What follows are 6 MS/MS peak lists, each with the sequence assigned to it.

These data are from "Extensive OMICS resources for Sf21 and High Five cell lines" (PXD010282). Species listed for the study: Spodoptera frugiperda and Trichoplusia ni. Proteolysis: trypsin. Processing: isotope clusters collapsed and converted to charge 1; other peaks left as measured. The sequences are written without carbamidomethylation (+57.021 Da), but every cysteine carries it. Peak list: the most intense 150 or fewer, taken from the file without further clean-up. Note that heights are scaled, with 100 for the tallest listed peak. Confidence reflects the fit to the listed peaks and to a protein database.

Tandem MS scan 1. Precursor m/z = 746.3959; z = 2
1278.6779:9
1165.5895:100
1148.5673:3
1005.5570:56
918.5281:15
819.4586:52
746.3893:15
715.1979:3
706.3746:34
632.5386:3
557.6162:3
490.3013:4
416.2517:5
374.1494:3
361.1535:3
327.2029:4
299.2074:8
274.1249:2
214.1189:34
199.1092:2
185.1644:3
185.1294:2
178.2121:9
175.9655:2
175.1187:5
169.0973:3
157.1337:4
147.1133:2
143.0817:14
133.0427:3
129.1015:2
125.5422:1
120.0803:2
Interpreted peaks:
m/z 133.0427: imm(C(cam))
m/z 143.0817: b2
m/z 157.1337: internal AI-CO
m/z 175.1187: y1
m/z 185.1294: internal AI
m/z 214.1189: b3
m/z 274.1249: internal IC
m/z 299.2074: a4
m/z 327.2029: b4
m/z 361.1535: internal ICS
m/z 490.3013: y4
m/z 706.3746: y6
m/z 819.4586: y7
m/z 918.5281: y8
m/z 1005.5570: y9
m/z 1148.5673: y10-NH3
m/z 1165.5895: y10
m/z 1278.6779: y11
Putative peptide: AAAICSVLSETTLR
Match confidence: 0.99
Runners-up: none in contention
Precursor error: +0.6 ppm
Cleavages seen: 9 of 13
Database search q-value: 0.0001
Taxon: Trichoplusia ni

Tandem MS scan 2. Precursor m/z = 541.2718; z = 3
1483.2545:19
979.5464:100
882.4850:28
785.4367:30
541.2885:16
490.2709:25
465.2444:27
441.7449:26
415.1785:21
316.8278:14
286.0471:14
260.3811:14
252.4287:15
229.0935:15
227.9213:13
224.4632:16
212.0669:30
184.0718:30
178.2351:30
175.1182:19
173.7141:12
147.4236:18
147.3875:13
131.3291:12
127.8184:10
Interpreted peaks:
m/z 212.0669: b2-NH3
m/z 229.0935: b2
m/z 441.7449: y8++
m/z 465.2444: y13+++
m/z 490.2709: y9++
m/z 785.4367: y7
m/z 882.4850: y8
m/z 979.5464: y9
Putative peptide: NNPESTPPPAKPNMK
Match confidence: 0.90
Runners-up: none in contention
Precursor error: +0.4 ppm
Cleavages seen: 4 of 14
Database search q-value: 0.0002
Taxon: Trichoplusia ni

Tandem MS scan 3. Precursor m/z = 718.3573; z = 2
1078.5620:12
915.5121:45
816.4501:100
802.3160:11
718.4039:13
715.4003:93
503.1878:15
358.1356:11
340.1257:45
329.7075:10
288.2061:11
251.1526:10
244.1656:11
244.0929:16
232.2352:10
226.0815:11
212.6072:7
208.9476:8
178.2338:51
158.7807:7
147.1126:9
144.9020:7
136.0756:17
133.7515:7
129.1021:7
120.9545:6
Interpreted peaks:
m/z 129.1021: y1-H2O
m/z 136.0756: imm(Y)
m/z 147.1126: y1
m/z 226.0815: b2-H2O
m/z 244.0929: b2
m/z 340.1257: b3-H2O
m/z 358.1356: b3
m/z 503.1878: b4-H2O
m/z 715.4003: y6
m/z 816.4501: y7
m/z 915.5121: y8
m/z 1078.5620: y9
Putative peptide: ENNYVTPTEIQK
Match confidence: 0.99
Runners-up: none in contention
Precursor error: +0.7 ppm
Cleavages seen: 6 of 11
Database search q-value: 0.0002

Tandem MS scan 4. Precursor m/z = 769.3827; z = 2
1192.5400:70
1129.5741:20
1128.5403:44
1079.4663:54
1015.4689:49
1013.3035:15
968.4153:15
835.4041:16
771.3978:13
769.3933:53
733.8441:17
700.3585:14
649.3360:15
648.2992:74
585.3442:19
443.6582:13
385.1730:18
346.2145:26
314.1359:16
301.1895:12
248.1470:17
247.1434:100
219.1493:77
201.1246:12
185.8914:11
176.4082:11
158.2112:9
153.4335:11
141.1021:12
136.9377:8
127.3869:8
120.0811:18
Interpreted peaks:
m/z 120.0811: imm(F)
m/z 219.1493: a2
m/z 247.1434: b2
m/z 248.1470: b2 iso1
m/z 346.2145: b3
m/z 649.3360: y5
m/z 700.3585: y6-CH4SO
m/z 771.3978: y7-CH4SO
m/z 835.4041: y7
m/z 1015.4689: y9-CH4SO
m/z 1079.4663: y9
m/z 1192.5400: y10
Putative peptide: VFVLDEADVM[Oxidation]IDR
Match confidence: 0.90
Runners-up: none in contention
Precursor error: +0.9 ppm
Cleavages seen: 5 of 12
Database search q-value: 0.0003

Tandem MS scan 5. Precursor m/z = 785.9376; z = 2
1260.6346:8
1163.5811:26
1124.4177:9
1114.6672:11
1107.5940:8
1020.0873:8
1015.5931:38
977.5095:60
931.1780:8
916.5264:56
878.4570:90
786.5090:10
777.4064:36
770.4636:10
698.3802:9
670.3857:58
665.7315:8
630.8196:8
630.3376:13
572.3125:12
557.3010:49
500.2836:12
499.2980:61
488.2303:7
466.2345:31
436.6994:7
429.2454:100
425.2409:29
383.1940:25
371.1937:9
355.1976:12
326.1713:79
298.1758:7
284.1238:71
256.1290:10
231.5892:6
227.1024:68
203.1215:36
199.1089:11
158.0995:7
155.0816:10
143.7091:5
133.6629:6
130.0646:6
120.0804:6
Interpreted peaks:
m/z 120.0804: imm(F)
m/z 203.1215: a2
m/z 326.1713: internal VPE
m/z 425.2409: internal VPEV
m/z 429.2454: y5
m/z 500.2836: y6
m/z 557.3010: y7
m/z 670.3857: y8
m/z 916.5264: y10
m/z 1015.5931: y11
m/z 1114.6672: y12
Putative peptide: MVPEVVFVLGAPGAGK
Match confidence: 0.90
Runners-up: none in contention
Precursor error: +1.1 ppm
Cleavages seen: 7 of 15
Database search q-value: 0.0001
Taxon: Trichoplusia ni

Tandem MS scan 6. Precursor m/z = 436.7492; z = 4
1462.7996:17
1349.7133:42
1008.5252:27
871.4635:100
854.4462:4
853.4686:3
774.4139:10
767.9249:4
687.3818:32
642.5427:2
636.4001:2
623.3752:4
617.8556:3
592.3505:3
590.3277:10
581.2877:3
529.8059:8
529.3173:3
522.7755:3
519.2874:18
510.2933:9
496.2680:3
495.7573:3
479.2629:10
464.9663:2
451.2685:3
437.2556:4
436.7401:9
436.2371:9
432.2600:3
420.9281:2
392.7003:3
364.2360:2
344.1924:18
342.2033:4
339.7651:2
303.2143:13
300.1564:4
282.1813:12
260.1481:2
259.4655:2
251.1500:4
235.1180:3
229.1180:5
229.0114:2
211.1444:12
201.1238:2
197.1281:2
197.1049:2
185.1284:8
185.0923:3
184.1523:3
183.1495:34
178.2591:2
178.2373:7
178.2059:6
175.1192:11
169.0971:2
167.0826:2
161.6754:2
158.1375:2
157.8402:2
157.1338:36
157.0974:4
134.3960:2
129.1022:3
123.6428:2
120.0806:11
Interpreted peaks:
m/z 157.0974: internal PS-CO
m/z 157.1338: internal LA-CO
m/z 158.1375: internal LA-CO iso1
m/z 167.0826: internal PS-H2O
m/z 169.0971: internal PA
m/z 175.1192: y1
m/z 183.1495: a2
m/z 184.1523: a2 iso1
m/z 185.0923: internal PS
m/z 185.1284: internal LA
m/z 201.1238: internal ID-CO
m/z 211.1444: b2
m/z 229.1180: internal ID
m/z 235.1180: internal HP
m/z 251.1500: internal LH
m/z 260.1481: y4++
m/z 282.1813: b3
m/z 300.1564: internal AID
m/z 303.2143: y2
m/z 342.2033: internal IDL
m/z 344.1924: y6++
m/z 364.2360: internal LLH
m/z 432.2600: y3
m/z 479.2629: internal DLLH
m/z 495.7573: y9-H2O++
m/z 510.2933: b5
m/z 519.2874: y4
m/z 590.3277: y5
m/z 617.8556: y11++
m/z 623.3752: b6
m/z 687.3818: y6
m/z 774.4139: y7
m/z 854.4462: y8-NH3
m/z 871.4635: y8
m/z 1008.5252: y9
m/z 1349.7133: y12
m/z 1462.7996: y13
Putative peptide: PLAIDLLHPSPASEKR
Match confidence: 0.99
Runners-up: none in contention
Precursor error: -0.1 ppm
Cleavages seen: 14 of 15
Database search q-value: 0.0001
Taxon: Spodoptera frugiperda